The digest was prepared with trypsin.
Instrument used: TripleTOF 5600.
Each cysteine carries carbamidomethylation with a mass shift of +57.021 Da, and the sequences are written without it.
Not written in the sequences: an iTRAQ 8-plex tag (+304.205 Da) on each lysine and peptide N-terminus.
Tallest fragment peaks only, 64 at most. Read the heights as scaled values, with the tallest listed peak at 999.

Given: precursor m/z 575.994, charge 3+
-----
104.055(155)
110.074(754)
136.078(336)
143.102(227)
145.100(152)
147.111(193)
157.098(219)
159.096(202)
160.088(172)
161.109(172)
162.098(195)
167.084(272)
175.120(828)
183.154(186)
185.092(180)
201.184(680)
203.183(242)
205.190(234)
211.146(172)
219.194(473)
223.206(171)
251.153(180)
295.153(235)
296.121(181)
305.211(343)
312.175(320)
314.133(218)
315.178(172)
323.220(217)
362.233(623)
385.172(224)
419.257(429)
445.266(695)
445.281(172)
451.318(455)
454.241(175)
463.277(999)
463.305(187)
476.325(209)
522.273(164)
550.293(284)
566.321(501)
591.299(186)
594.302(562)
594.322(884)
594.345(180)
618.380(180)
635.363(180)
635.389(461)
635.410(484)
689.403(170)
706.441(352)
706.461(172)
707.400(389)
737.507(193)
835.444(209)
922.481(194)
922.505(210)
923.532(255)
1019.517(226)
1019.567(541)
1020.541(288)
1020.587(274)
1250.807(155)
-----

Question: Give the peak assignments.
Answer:
463.277 b2
594.322 b3
175.120 y1
110.074 imm(H)
445.266 b2-H2O
362.233 b1
1019.567 y9
566.321 a3
635.389 y5
707.400 b4
706.441 y6
305.211 intact tag
312.175 y2
1020.541 b7
295.153 y2-NH3
385.172 internal-PSEA
157.098 internal-PS-CO
314.133 internal-PSE
922.505 y8
296.121 internal-PSE-H2O
618.380 y5-NH3
185.092 internal-PS
689.403 b4-H2O
104.055 imm(M)

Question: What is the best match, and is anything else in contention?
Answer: GTMIPSEAPLLHR
Confidence: highly likely, 90%

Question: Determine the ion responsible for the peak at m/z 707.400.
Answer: The peak at m/z 707.400 belongs to b4, i.e. the first 4 residues (GTMI), charge 1+.